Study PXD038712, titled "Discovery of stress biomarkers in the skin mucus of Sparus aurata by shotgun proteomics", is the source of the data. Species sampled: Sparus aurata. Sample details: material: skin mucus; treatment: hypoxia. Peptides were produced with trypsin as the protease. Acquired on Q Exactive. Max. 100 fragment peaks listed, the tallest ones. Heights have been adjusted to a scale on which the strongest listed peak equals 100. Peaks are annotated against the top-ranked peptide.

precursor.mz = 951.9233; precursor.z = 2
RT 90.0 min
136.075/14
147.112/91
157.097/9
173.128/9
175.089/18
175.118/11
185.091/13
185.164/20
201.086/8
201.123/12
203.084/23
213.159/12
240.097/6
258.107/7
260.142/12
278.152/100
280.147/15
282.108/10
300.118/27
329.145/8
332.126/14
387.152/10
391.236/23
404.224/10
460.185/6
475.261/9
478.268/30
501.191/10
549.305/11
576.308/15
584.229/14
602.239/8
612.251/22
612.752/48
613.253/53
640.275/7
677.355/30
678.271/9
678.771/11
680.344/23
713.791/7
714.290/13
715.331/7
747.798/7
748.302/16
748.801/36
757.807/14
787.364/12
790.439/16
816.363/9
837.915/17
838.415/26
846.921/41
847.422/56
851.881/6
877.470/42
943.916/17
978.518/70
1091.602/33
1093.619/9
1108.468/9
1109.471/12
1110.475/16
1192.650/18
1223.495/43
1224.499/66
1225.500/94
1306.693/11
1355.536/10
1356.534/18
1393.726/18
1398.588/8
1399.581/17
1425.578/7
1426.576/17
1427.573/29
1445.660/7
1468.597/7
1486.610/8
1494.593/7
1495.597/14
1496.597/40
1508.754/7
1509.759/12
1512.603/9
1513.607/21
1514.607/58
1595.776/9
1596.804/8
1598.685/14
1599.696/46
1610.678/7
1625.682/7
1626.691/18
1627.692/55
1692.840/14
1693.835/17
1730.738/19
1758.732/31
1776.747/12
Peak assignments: 147.112 y1 +K, 278.152 y2 +M, 391.236 y3 +L, 478.268 y4 +S, 549.305 y5 +A, 680.344 y6 +M, 203.084 b2 +MA, 332.126 b3 +E, 460.185 b4 +Q, 816.363 b7 +AER, 1108.468 b9 +YE, 1223.495 b10 +D, 612.251 b10²⁺, 1425.578 b12 +MA, 1512.603 b13 +S, 1625.682 b14 +L, 260.142 y2-H2O, 1494.593 b13-H2O, 747.798 b13-H2O²⁺, 175.089 a2, 329.145 int AEQ, 136.075 imm(Y)
Rank 1: MAEQAERYEDMASLMK (confidence 0.99)
Modifications: none
Molecular formula: C78H127N21O28S3
Protein match: 14-3-3 domain-containing protein (ywhaz, A0A671TNW1)
Neutral mass: 1901.832 Da